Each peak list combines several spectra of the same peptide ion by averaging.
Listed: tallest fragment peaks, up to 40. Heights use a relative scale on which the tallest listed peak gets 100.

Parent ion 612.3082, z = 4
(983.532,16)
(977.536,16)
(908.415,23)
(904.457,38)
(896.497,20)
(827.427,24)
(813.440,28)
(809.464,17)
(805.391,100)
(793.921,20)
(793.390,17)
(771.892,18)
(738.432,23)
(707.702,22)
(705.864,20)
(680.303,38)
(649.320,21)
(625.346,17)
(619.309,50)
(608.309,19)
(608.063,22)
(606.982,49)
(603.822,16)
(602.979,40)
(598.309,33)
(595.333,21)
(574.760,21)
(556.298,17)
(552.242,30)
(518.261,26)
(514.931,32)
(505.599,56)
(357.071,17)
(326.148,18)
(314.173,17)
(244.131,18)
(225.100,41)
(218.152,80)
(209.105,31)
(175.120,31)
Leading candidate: HSTPEQIDKIAQGHVWTGQDAK
Confidence in the match: 99%
PTMs: none | Chemical formula: C106H164N32O35 | Backbone bonds with an ion: 13 of 21 | Protein match: Protease 4 (sppA, P08395) | Residues: 497-518 | Organism: Escherichia coli
Fragment matches:
mz,ion
218.152,y2
518.261,y5
619.309,y6
805.391,y7
904.457,y8
649.320,y12²⁺
705.864,y13²⁺
827.427,y15²⁺
707.702,y19³⁺
225.100,b2
326.148,b3
552.242,b5
680.303,b6
793.390,b7
908.415,b8
771.892,b14²⁺
514.931,b14³⁺
244.131,DK internal

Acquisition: The sample analysed here came from Escherichia coli. The method of fragmentation was HCD.